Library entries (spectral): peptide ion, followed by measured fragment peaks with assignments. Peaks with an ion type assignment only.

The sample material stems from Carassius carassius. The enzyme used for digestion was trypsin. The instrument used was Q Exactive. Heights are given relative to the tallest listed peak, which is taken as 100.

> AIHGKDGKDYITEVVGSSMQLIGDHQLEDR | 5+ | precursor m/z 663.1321
175.12: 14 y1
290.15: 10 y2
322.19: 15 b3
347.14: 4 int. SMQ
399.20: 5 y6^2
485.22: 9 y8^2
532.28: 6 y4
598.31: 10 y10^2
599.80: 5 b11^2
771.38: 8 y13^2
797.39: 39 y6
814.90: 7 y14^2
894.42: 8 y7-H2O
969.44: 48 y8
1082.52: 58 y9
1306.65: 54 y11-NH3
1428.71: 64 b13
1454.69: 15 y12
1527.77: 94 b14
1685.78: 100 y15
Estimated confidence: almost certain, 99%